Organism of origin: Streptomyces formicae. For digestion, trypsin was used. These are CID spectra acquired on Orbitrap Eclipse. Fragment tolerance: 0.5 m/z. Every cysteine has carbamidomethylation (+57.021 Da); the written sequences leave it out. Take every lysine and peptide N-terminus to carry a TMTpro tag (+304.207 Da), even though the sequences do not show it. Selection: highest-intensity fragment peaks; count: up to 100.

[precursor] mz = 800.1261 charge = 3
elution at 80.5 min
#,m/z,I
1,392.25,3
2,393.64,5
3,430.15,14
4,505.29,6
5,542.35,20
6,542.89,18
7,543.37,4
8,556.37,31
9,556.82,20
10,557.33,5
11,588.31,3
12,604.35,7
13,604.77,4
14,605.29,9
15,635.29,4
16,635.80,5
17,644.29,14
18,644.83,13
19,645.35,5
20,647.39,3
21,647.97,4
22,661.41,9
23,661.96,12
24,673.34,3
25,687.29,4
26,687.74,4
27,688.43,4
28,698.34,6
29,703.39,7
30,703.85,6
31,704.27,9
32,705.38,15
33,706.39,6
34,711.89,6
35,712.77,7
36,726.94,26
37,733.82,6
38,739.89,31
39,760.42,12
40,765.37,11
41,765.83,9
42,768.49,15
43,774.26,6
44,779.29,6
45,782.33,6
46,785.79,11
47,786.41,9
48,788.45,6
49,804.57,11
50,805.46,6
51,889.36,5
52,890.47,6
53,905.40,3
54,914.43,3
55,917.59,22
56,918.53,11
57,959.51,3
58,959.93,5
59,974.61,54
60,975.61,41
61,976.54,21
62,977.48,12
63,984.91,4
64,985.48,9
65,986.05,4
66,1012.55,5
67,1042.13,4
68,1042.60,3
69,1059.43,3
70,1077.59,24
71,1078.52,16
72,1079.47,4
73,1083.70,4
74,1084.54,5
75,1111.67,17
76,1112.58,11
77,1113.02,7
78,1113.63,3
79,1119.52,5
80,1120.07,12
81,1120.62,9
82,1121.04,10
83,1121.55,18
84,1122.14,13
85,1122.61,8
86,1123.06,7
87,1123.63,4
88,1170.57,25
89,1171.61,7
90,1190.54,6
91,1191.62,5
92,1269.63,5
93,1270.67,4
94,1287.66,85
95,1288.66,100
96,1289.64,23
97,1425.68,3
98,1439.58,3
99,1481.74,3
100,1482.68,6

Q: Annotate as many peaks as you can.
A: [(392.25, "b1"), (430.15, "y4"), (505.29, "b2"), (556.37, "b8++"), (604.35, "b3"), (644.29, "y13++"), (661.41, "b10++"), (673.34, "y7"), (705.38, "b4"), (706.39, "b4 isotope"), (711.89, "b11++"), (760.42, "y8"), (786.41, "b5-H2O"), (804.57, "b5"), (805.46, "b5 isotope"), (917.59, "b6"), (918.53, "b6 isotope"), (959.51, "y10-NH3"), (974.61, "b7"), (975.61, "b7 isotope"), (985.48, "b17++"), (1077.59, "y11 or b19++"), (1083.70, "a8"), (1111.67, "b8"), (1190.54, "y12"), (1191.62, "y12 isotope"), (1269.63, "y13-H2O"), (1287.66, "y13"), (1481.74, "y15")]

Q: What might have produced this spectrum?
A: SLVTVLGHPLTSESTAAIAAR
How sure: very strong, 99%
Other contenders: none in contention

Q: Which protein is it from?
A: Phosphoserine phosphatase (KY5_1712, A0A291Q4M7), residues 103 to 123.

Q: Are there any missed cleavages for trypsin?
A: The peptide contains none.

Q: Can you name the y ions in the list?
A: y4, y7, y8, y12, y13 and y15.

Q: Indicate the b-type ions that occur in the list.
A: b1, b2, b3, b4, b5, b6, b7, b8, b10, b11 and b17.